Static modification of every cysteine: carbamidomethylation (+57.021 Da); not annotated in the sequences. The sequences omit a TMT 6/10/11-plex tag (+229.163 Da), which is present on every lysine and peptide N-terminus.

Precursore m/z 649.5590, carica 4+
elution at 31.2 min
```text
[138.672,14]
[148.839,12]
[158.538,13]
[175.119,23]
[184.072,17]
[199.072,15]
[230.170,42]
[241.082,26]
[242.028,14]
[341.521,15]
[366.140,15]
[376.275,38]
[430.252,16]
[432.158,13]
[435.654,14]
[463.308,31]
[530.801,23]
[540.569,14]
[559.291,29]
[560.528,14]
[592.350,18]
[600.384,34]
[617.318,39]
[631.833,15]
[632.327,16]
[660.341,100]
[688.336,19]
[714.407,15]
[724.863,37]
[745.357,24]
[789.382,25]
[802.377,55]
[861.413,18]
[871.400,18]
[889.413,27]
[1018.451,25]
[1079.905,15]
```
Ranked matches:
* AEEEGGSEEEGSDRSPQESK, probability 99%
Molecular formula: C98[13C]8H169N27[15N]2O46 | Bonds covered: 14 of 19 | From protein: Neurofilament medium polypeptide (Nefm, P08553) | Species: Mus musculus | Order not shown by the fragments: A1-E2, S12-D13, R14-Q17
Fragment annotation: 230.170 cleaved tag, 376.275 y1, 430.252 b2, 463.308 y2, 530.801 y7^2, 559.291 b3, 592.350 y3, 631.833 y9^2, 660.341 y10^2, 688.336 b4, 724.863 y11^2, 745.357 b5, 789.382 y12^2, 802.377 b6, 861.413 a7, 871.400 b7-H2O, 889.413 b7, 1018.451 b8

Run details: Species sampled: Mus musculus. Peptides were generated by digestion with trypsin. Acquired on Orbitrap Fusion Lumos.